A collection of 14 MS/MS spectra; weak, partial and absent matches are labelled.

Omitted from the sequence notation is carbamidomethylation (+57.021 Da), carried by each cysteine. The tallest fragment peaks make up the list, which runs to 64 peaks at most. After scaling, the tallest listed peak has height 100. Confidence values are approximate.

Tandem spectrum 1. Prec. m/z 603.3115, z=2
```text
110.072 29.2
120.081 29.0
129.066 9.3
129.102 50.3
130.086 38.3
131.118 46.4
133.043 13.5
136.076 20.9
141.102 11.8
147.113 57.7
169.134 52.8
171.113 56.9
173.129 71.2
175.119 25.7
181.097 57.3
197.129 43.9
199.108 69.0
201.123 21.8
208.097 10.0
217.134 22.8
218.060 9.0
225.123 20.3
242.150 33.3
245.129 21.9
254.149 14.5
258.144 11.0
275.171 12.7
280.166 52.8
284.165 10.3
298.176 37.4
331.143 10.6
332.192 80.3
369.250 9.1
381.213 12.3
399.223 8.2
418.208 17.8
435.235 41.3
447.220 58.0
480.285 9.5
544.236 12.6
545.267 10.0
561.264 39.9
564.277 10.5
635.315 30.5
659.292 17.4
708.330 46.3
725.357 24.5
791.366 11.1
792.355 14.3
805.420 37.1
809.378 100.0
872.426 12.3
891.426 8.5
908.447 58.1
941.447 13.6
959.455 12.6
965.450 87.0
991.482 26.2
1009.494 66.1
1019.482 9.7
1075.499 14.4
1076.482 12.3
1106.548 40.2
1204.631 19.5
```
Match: VPTVTFNN(deam)GQK (prob. 0.99)
Peaks accounted for: imm. F 120.081; y1-H2O+ 129.102; y1-NH3+ 130.086; y1+ 147.113; a2+ 169.134; internal PT-CO 171.113; internal TV-CO 173.129; internal PT-H2O 181.097; b2+ 197.129; internal PT 199.108; internal TV 201.123; y2-NH3+ 258.144; y2+ 275.171; b3-H2O+ 280.166; b3+ 298.176; y3+ 332.192; internal PTVT 399.223; y4+ 447.220; b5-H2O+ 480.285; y5-NH3+ 544.236; y10-NH3++ 545.267; y5+ 561.264; y6+ 708.330; y7-H2O+ 791.366; y7-NH3+ 792.355; y7+ 809.378; y8-NH3+ 891.426; y8+ 908.447; y9-H2O+ 991.482; y9+ 1009.494; y10+ 1106.548

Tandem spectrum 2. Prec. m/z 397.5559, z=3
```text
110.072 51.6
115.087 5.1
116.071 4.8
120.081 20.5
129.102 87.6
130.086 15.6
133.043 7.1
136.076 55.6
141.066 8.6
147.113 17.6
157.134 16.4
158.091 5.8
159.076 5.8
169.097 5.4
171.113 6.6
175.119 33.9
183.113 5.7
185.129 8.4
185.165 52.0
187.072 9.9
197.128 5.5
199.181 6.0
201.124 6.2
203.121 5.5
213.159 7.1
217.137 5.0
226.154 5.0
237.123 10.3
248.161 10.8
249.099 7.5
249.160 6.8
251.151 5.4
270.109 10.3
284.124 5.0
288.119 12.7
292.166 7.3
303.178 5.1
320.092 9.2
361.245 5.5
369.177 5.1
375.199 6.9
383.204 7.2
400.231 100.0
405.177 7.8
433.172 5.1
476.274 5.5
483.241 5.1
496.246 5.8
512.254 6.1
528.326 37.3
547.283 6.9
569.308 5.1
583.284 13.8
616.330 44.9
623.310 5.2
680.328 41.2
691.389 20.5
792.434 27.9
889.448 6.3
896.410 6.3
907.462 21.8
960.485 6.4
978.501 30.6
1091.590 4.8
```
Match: VIADTYKPAGR (prob. 0.99)
Peaks accounted for: imm. Y 136.076; internal IA-CO 157.134; y1-NH3+ 158.091; internal AD-CO 159.076; internal PA 169.097; y1+ 175.119; internal IA 185.129; a2+ 185.165; internal AD 187.072; b2+ 213.159; internal KP 226.154; internal ADT-H2O 270.109; internal ADT 288.119; internal YK 292.166; y3+ 303.178; y4-NH3+ 383.204; y4+ 400.231; y5+ 528.326; y6+ 691.389; y7+ 792.434; y8-H2O+ 889.448; y8+ 907.462; y9-H2O+ 960.485; y9+ 978.501; y10+ 1091.590

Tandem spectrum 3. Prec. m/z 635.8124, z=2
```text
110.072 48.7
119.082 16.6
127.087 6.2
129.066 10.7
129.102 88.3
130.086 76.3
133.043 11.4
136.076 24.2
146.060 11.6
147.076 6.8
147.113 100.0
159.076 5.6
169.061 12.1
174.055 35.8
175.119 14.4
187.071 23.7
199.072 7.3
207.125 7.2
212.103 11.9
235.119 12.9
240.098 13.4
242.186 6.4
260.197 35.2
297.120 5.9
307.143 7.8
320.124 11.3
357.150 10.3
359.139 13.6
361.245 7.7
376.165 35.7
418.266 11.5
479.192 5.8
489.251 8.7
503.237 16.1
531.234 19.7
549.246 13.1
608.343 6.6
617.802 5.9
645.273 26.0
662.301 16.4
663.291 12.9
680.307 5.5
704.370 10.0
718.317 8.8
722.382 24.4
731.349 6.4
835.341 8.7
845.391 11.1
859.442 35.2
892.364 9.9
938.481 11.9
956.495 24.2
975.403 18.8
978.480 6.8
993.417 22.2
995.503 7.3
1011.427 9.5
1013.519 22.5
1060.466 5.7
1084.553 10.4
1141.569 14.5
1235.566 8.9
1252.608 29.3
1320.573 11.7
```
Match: EGAGPHNW(kyn)GTLK (prob. 0.90)
Peaks accounted for: imm. H 110.072; internal GA 129.066; y1-H2O+ 129.102; y1-NH3+ 130.086; y1+ 147.113; a2+ 159.076; b2-H2O+ 169.061; b2+ 187.071; internal PH-CO 207.125; internal PH 235.119; b3-H2O+ 240.098; y2-H2O+ 242.186; y2+ 260.197; b4-H2O+ 297.120; y3+ 361.245; y4+ 418.266; b6-H2O+ 531.234; b6+ 549.246; y5+ 608.343; b7-H2O+ 645.273; b7+ 663.291; y6-H2O+ 704.370; y6+ 722.382; b8-H2O+ 835.341; y7+ 859.442; b9-H2O+ 892.364; y8-H2O+ 938.481; y8+ 956.495; b10-H2O+ 993.417; y9-H2O+ 995.503; b10+ 1011.427; y9+ 1013.519; y10+ 1084.553; y11+ 1141.569

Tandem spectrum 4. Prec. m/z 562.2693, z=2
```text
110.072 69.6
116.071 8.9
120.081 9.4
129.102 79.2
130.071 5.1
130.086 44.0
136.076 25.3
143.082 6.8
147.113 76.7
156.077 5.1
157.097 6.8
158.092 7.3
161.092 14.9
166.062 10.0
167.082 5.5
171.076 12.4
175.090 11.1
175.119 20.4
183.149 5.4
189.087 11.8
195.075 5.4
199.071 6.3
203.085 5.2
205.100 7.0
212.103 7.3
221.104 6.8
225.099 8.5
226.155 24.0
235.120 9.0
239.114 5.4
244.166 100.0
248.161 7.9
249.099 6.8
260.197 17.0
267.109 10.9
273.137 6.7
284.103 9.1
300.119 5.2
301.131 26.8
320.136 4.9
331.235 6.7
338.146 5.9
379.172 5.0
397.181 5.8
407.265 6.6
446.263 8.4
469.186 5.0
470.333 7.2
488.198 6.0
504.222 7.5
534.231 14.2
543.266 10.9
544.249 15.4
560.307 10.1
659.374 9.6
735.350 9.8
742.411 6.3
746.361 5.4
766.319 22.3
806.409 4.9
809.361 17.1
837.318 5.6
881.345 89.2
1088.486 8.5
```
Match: TSEM(ox)VNN(deam)AIK (prob. 0.90); TSEM(ox)VN(deam)NAIK (prob. 0.05)
The doubt is over which residue is modified.
Peaks accounted for for the leading candidate: y1-H2O+ 129.102; y1-NH3+ 130.086; y1+ 147.113; a2+ 161.092; b2-H2O+ 171.076; b2+ 189.087; y2+ 260.197; b3-H2O+ 300.119; y3+ 331.235; y4+ 446.263; y5+ 560.307; y6+ 659.374; y7-CH4SO+ 742.411; y7+ 806.409

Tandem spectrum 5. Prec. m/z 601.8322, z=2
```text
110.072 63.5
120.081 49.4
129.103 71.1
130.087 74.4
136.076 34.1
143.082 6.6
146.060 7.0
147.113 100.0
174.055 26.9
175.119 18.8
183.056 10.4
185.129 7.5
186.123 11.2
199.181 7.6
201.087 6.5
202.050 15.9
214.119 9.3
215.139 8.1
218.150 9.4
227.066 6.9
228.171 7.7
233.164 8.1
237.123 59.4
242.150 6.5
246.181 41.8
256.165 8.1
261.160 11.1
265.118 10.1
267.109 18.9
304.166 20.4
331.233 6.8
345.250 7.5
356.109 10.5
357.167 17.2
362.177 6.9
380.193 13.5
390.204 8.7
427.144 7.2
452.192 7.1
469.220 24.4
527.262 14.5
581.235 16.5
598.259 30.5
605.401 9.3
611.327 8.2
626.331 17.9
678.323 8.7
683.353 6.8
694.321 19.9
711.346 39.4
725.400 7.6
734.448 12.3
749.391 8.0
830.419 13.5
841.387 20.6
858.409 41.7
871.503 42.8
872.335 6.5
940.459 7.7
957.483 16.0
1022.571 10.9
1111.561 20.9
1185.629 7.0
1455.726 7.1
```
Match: W(diox)LHELFVVK (prob. 0.90)
Peaks accounted for: imm. H 110.072; imm. F 120.081; y1-H2O+ 129.103; y1-NH3+ 130.087; y1+ 147.113; y2-H2O+ 228.171; internal LF-CO 233.164; y2+ 246.181; internal LF 261.160; internal HE 267.109; a2+ 304.166; y3+ 345.250; internal LHE 380.193; internal ELF 390.204; b3+ 469.220; internal HELF 527.262; b4+ 598.259; y5+ 605.401; a5+ 683.353; b5+ 711.346; y6+ 734.448; a6+ 830.419; b6+ 858.409; y7+ 871.503; b7+ 957.483

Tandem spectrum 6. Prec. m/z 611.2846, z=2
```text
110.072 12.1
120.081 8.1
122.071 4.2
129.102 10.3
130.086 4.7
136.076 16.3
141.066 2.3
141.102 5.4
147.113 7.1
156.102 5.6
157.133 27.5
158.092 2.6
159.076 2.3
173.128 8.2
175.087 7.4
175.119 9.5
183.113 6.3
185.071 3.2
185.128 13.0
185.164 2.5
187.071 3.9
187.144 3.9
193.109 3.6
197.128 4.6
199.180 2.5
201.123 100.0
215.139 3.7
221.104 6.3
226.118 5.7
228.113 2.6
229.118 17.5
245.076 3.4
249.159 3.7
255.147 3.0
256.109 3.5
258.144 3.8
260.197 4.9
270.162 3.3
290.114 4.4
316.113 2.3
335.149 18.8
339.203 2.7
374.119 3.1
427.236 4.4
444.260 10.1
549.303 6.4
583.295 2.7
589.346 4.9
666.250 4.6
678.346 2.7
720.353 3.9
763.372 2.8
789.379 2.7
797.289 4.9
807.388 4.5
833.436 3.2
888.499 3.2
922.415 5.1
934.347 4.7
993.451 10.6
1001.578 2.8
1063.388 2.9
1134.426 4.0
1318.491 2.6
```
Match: DIADEESW(ox)IK (prob. 0.75); anything else (prob. 0.25)
Peaks accounted for: y1-H2O+ 129.102; y1-NH3+ 130.086; y1+ 147.113; a2+ 201.123; b2+ 229.118; y2+ 260.197; internal ADE 316.113; internal DEE 374.119; y3-H2O+ 444.260; y4+ 549.303; y5+ 678.346; y6-H2O+ 789.379; y6+ 807.388; y7+ 922.415; y8+ 993.451

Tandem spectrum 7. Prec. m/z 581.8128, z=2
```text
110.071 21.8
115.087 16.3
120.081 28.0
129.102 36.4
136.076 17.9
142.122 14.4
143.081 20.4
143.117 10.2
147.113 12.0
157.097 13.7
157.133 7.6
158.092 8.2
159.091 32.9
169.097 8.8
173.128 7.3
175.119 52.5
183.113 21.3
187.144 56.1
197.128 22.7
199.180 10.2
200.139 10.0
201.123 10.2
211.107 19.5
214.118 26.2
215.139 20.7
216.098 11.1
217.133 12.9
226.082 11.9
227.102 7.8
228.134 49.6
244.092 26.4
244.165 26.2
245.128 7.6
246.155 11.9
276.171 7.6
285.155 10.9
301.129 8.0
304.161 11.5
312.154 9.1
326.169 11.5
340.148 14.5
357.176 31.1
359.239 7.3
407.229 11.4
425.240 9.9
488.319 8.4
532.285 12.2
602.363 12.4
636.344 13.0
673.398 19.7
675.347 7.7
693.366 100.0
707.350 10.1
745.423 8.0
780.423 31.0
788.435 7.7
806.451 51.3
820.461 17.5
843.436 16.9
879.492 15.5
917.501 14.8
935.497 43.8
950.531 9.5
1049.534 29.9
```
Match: INELGSW(kyn)LAR (prob. 0.90)
Peaks accounted for: y1-NH3+ 158.092; imm. W 159.091; y1+ 175.119; a2+ 200.139; b2-NH3+ 211.107; internal NE-CO 216.098; internal NE-H2O 226.082; b2+ 228.134; internal NE 244.092; y2+ 246.155; b3-NH3+ 340.148; b3+ 357.176; y3+ 359.239; y4-NH3+ 532.285; y5+ 636.344; y6+ 693.366; y7-H2O+ 788.435; y7+ 806.451; y8+ 935.497; y9+ 1049.534

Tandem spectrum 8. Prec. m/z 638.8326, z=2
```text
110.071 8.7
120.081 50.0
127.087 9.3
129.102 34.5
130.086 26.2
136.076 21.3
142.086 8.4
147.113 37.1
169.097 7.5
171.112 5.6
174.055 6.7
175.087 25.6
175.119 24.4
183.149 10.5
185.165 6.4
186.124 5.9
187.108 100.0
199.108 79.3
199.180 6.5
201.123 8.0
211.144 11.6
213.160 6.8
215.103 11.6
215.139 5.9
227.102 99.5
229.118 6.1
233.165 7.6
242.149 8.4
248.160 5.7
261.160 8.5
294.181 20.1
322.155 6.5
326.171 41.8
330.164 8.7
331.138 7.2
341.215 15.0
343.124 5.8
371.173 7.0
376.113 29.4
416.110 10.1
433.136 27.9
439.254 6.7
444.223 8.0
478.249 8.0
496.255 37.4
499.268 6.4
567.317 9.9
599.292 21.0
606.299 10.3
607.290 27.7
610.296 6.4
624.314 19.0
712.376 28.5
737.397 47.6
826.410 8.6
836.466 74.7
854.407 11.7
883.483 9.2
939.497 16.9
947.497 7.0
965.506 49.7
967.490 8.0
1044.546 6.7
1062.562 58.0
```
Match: DVPEVLQW(ox)FK (prob. 0.75); anything else (prob. 0.25)
Peaks accounted for: imm. F 120.081; y1-H2O+ 129.102; y1-NH3+ 130.086; y1+ 147.113; internal VL-CO 185.165; a2+ 187.108; internal PE-CO 199.108; internal EV-CO 201.123; internal VL 213.160; b2+ 215.103; internal PE 227.102; internal EV 229.118; internal LQ 242.149; y2+ 294.181; internal VPE 326.171; internal QW(ox) 331.138; internal VLQ 341.215; internal PEVL 439.254; internal LQW(ox) 444.223; y3+ 496.255; internal PEVLQ 567.317; y4-H2O+ 606.299; y4-NH3+ 607.290; y4+ 624.314; y5+ 737.397; y6+ 836.466; y7-H2O+ 947.497; y7+ 965.506; y8-H2O+ 1044.546; y8+ 1062.562

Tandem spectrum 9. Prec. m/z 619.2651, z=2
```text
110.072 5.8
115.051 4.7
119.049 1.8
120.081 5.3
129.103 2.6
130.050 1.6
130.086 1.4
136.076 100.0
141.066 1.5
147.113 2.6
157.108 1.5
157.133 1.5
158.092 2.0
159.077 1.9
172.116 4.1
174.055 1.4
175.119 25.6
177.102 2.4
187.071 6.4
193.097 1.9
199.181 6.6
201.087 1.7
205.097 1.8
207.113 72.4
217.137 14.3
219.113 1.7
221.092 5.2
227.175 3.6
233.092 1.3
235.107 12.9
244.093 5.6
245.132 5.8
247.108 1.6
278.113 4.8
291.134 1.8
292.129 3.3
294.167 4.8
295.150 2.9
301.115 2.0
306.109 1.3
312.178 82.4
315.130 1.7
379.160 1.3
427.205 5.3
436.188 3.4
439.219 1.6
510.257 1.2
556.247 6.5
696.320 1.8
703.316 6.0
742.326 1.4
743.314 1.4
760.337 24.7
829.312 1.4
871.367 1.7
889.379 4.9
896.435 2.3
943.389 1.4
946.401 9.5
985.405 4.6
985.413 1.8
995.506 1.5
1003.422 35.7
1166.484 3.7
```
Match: AYGGEGFEDHR (prob. 0.99)
Peaks accounted for: imm. H 110.072; internal GG 115.051; imm. F 120.081; imm. Y 136.076; y1-H2O+ 157.108; y1-NH3+ 158.092; internal GE-CO 159.077; y1+ 175.119; internal GF-CO 177.102; internal GE 187.071; internal YG-CO 193.097; internal GF 205.097; a2+ 207.113; internal YG 221.092; b2+ 235.107; internal GGE 244.093; internal YGG 278.113; b3+ 292.129; y2-H2O+ 294.167; y2-NH3+ 295.150; internal GGEG 301.115; y2+ 312.178; y3+ 427.205; y7-H2O++ 436.188; y4+ 556.247; y5+ 703.316; y6-H2O+ 742.326; y6-NH3+ 743.314; y6+ 760.337; y7-H2O+ 871.367; y7+ 889.379; y8+ 946.401; y9-H2O+ 985.413; y9+ 1003.422; y10+ 1166.484

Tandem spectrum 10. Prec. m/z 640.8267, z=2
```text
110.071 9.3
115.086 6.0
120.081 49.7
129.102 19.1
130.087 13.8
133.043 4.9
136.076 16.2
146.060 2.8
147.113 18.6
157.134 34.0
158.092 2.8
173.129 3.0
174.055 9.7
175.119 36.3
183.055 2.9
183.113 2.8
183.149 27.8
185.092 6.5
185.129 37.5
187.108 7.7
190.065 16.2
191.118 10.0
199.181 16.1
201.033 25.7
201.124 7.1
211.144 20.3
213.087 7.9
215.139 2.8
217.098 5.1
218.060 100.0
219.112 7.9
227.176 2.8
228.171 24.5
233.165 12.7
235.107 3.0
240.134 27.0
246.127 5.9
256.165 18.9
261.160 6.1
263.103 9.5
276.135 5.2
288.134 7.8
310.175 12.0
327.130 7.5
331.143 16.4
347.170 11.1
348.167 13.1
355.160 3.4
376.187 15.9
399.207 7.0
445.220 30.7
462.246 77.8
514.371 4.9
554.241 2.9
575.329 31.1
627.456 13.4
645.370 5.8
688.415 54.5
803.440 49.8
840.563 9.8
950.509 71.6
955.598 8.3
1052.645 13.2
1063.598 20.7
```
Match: GCIFDIIPW(kyn)R (prob. 0.90)
Peaks accounted for: imm. F 120.081; imm. C(cam) 133.043; y1-NH3+ 158.092; y1+ 175.119; internal IP-CO 183.149; a2+ 190.065; internal II-CO 199.181; internal IP 211.144; b2+ 218.060; internal II 227.176; internal IF-CO 233.165; internal FD-CO 235.107; internal IF 261.160; internal FD 263.103; internal PW(kyn) 288.134; b3+ 331.143; y2-NH3+ 348.167; internal IFD 376.187; y3-NH3+ 445.220; y3+ 462.246; y4+ 575.329; y5+ 688.415; y6+ 803.440; y7+ 950.509; y8+ 1063.598

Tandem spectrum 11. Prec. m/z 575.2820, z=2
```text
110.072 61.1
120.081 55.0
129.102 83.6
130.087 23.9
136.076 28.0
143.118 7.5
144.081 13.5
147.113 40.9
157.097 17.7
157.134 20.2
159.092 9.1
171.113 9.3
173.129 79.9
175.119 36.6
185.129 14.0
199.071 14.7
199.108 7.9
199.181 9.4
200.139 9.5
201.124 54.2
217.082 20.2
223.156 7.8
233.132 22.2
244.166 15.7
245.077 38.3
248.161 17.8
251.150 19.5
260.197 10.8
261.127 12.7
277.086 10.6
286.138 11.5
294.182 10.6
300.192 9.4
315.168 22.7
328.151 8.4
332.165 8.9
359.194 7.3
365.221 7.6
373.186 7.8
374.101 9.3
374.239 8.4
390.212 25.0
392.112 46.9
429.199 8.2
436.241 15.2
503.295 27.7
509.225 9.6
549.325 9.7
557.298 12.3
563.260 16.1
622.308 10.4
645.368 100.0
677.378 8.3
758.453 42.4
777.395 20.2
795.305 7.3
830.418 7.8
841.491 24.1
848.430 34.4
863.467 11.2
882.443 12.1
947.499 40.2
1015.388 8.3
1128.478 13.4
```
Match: N(deam)EM(ox)LAAITNR (prob. 0.50); N(deam)EM(ox)LAALTNR (prob. 0.50)
Leucine and isoleucine cannot be told apart here.
Peaks accounted for for the leading candidate: y1+ 175.119; a2+ 217.082; b2+ 245.077; internal M(ox)LA 332.165; y3-NH3+ 373.186; b3-H2O+ 374.101; y3+ 390.212; b3+ 392.112; y4+ 503.295; y6+ 645.368; y7+ 758.453; y8-CH4SO+ 841.491

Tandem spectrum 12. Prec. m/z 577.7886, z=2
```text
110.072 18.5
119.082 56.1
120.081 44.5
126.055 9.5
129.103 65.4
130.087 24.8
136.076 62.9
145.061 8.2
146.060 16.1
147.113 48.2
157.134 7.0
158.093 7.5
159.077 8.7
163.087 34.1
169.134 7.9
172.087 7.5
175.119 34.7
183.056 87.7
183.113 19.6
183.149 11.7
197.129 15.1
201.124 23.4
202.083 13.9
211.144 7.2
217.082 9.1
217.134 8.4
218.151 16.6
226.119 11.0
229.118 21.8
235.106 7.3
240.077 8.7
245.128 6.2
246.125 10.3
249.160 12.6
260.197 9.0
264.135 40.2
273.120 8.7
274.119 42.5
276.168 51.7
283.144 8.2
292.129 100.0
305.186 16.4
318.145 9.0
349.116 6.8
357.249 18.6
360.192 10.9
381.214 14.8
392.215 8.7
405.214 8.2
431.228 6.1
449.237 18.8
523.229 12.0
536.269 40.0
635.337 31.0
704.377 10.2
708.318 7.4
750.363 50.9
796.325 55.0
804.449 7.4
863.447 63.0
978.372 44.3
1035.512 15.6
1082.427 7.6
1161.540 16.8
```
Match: TW(kyn)IDVSGSSAK (prob. 0.90)
Peaks accounted for: y1-H2O+ 129.103; y1-NH3+ 130.087; y1+ 147.113; y2-NH3+ 201.124; y2+ 218.151; a2+ 264.135; b2-H2O+ 274.119; b2+ 292.129; y3+ 305.186; y4+ 392.215; b3+ 405.214; y5-H2O+ 431.228; y5+ 449.237; y6+ 536.269; y7+ 635.337; y8+ 750.363; y9+ 863.447; y10-H2O+ 1035.512

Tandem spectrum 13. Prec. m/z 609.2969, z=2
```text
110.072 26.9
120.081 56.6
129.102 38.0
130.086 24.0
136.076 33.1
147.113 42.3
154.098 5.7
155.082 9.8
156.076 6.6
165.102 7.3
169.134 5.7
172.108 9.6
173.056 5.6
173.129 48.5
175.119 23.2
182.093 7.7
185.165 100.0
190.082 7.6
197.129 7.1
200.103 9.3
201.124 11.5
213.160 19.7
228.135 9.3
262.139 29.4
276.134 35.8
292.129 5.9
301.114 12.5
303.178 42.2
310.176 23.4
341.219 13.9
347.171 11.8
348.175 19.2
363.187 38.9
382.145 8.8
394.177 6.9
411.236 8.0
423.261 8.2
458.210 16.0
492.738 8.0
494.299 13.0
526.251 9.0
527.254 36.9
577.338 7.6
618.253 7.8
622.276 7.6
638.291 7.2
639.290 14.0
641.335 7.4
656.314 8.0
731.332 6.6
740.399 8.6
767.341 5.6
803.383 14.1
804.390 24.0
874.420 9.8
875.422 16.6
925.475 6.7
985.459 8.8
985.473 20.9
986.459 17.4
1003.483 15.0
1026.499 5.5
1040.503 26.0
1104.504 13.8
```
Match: IN(deam)GQYM(ox)ALYK (prob. 0.95)
Peaks accounted for: y1-H2O+ 129.102; y1-NH3+ 130.086; imm. Y 136.076; y1+ 147.113; a2+ 201.124; y2+ 310.176; y3+ 423.261; y4+ 494.299; y5-CH4SO+ 577.338; y5+ 641.335; b7-CH4SO+ 731.332; y6-CH4SO+ 740.399; y6+ 804.390; y8-CH4SO+ 925.475; y9-CH4SO+ 1040.503; y9+ 1104.504

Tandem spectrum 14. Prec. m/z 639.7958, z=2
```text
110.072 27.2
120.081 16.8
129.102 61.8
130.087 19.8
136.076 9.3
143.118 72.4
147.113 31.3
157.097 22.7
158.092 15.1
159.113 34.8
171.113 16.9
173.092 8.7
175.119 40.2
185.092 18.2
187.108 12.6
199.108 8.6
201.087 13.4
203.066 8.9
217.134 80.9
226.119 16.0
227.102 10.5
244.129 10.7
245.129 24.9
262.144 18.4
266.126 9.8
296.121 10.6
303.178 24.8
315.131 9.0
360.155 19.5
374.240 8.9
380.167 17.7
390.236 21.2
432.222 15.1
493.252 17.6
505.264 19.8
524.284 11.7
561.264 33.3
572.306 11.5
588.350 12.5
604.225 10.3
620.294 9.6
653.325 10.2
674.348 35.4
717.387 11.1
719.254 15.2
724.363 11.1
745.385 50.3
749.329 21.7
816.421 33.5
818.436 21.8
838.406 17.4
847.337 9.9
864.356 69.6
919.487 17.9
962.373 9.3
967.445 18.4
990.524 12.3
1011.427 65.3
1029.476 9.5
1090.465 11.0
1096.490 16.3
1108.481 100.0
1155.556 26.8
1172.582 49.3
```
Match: AVPFDEDDKDK (prob. 0.99)
Peaks accounted for: imm. F 120.081; y1-H2O+ 129.102; y1-NH3+ 130.087; a2+ 143.118; y1+ 147.113; b2+ 171.113; y2-H2O+ 244.129; y2+ 262.144; internal PFD 360.155; y3+ 390.236; y4+ 505.264; internal PFDED 604.225; y5+ 620.294; internal PFDEDD 719.254; y6+ 749.329; y7-NH3+ 847.337; y7+ 864.356; y8+ 1011.427; y9-H2O+ 1090.465; y9+ 1108.481

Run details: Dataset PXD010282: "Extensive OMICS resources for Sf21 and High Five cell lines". Species listed for the study: Spodoptera frugiperda and Trichoplusia ni. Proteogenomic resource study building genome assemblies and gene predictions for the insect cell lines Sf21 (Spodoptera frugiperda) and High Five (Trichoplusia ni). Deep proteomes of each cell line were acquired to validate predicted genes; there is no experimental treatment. The digesting enzyme was trypsin. Fragment peaks have been charge-reduced to 1+ wherever their charge could be determined.